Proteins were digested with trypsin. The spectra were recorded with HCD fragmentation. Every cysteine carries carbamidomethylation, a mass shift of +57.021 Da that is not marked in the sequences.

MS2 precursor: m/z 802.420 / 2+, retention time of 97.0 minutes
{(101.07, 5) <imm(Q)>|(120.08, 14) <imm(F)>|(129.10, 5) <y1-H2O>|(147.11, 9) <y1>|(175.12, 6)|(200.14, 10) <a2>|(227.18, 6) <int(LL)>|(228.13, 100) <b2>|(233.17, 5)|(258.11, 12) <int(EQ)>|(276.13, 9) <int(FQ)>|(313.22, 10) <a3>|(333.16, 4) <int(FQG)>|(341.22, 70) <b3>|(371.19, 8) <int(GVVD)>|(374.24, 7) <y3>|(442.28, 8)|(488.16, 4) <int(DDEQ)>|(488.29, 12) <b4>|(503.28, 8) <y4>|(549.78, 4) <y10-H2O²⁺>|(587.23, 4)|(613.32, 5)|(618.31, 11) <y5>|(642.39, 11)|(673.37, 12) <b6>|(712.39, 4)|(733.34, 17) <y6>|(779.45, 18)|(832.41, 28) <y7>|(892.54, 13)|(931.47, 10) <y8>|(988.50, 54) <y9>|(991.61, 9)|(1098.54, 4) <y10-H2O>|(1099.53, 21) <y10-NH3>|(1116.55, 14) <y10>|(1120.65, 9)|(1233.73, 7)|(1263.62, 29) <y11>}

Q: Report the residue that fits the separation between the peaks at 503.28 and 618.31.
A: The distance between the peaks is 115.03, which fits the residue mass of aspartate (D), 115.03.

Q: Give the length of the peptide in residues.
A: 14 residues.

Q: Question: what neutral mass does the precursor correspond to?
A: Neutral mass: 1602.825 Da; formula: (m/z − 1.00728) × 2.

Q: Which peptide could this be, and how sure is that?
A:
1) [Carbamyl]-ALLFQGVVDDEQVK - very strong, 99%